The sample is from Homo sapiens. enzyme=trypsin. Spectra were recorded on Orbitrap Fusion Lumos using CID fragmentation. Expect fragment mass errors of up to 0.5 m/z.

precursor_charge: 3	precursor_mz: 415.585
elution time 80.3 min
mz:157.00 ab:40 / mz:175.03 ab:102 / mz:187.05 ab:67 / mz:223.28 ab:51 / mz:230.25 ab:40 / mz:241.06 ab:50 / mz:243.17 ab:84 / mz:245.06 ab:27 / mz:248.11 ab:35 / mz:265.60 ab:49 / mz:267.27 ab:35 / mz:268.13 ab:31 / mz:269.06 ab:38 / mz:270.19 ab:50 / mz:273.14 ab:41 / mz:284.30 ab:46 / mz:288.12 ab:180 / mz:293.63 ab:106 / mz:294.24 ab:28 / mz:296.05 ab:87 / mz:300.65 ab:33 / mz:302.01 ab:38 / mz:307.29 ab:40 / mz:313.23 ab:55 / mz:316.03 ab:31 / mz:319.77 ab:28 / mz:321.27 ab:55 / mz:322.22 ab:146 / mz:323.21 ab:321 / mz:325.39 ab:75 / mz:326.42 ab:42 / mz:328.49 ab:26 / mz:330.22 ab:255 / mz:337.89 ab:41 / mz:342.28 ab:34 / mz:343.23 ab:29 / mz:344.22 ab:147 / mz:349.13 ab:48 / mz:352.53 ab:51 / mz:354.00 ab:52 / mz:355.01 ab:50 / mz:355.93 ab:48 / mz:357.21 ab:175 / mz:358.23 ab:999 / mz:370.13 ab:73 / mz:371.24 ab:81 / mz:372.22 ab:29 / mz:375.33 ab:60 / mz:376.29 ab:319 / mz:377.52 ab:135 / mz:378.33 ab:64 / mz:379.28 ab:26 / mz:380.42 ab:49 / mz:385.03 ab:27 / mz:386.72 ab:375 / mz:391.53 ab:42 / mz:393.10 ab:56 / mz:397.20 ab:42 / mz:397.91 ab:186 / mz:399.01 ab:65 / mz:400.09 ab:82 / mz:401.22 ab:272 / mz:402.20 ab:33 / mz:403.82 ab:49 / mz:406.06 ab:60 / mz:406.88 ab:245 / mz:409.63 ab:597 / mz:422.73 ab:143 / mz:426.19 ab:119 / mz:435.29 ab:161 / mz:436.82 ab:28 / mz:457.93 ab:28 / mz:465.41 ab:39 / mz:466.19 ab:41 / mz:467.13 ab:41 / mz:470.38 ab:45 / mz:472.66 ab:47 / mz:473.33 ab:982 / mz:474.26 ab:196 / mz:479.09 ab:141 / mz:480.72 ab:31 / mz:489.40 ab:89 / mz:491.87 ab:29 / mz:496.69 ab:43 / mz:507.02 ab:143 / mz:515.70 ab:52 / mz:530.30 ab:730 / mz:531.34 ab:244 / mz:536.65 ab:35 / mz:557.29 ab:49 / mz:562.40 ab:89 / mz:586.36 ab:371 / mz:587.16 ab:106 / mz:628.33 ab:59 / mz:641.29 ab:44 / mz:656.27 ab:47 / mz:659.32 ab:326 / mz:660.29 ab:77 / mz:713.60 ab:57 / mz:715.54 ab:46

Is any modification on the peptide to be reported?
Yes, specifically a TMT 6/10/11-plex tag on K2.

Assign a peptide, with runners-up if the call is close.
{"DK[+229.1629]LEEILR": "98%"}

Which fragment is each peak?
y1 175.03 | y2 288.12 | y3 401.22 | y4 530.30 | y5 659.32 | y5 2+ 330.22 | y6 2+ 386.72 | b2 473.33 | b3 586.36 | b3 2+ 293.63 | b4 2+ 358.23 | b5 2+ 422.73 | prec-H2O 3+ 409.63 | y3 13C 402.20 | b2 13C 474.26 | y4 13C 531.34 | b3 13C 587.16 | y5 13C 660.29

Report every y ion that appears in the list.
y1, y2, y3, y4, y5 and y6.

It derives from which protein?
U2 snRNP-associated SURP motif-containing protein (U2SURP, O15042), residues 540 to 547; number of other genes with the same peptide: 1.

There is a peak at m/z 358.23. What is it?
That peak, m/z 358.23, is b4 2+: the first 4 residues (DKLE), charge 2+.

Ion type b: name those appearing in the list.
b2, b3, b4 and b5.